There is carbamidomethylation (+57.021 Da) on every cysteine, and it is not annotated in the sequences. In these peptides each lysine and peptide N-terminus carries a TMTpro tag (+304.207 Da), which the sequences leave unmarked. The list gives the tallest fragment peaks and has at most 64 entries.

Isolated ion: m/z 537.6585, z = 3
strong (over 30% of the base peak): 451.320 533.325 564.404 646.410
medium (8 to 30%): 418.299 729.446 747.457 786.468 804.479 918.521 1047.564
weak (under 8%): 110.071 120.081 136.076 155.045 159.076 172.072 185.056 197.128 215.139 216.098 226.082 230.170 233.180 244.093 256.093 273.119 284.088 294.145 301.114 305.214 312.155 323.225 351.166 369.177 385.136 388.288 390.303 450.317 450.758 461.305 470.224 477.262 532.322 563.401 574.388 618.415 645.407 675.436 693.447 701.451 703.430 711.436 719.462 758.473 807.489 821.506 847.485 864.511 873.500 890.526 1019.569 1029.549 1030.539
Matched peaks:
y1 +K: 451.320
y2 +I: 564.404
y3 +E: 693.447
y4 +N: 807.489
y5 +G: 864.511
b1 +L: 418.299
b2 +D: 533.325
b3 +L: 646.410
b4 +T: 747.457
b5 +G: 804.479
b6 +N: 918.521
b7 +E: 1047.564
y3-H2O: 675.436
y5-NH3: 847.485
b4-H2O: 729.446
b5-H2O: 786.468
b7-H2O: 1029.549
b7-NH3: 1030.539
a1: 390.303
a3: 618.415
a4: 719.462
a6: 890.526
a7: 1019.569
internal-TG: 159.076
internal-GN: 172.072
internal-LT-H2O: 197.128
internal-LT: 215.139
internal-NE-CO: 216.098
internal-NE-H2O: 226.082
internal-NE: 244.093
internal-TGN: 273.119
internal-GNE: 301.114
tag ion: 305.214
What it could be:
- LDLTGNEIK, 0.99
Formula: C59[13C]14H125N13[15N]4O22 | Calculated mass: 1609.9536 Da | Precursor error: +0.0 ppm | Explained intensity: 85% | Organism: Rattus norvegicus | Precursor neutral mass: 1609.954 Da | Order not shown by the fragments: none

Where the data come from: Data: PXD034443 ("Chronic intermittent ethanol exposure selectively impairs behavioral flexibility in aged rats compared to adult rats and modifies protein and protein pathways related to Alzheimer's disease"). The biological source of the sample is Rattus norvegicus. The sample: material: hippocampus; time: young adult (8 weeks old at start); tmt mix: ethanol gavage and water gavage rats; fraction: 4. Digestion enzyme: trypsin. Instrument of acquisition: Q Exactive HF.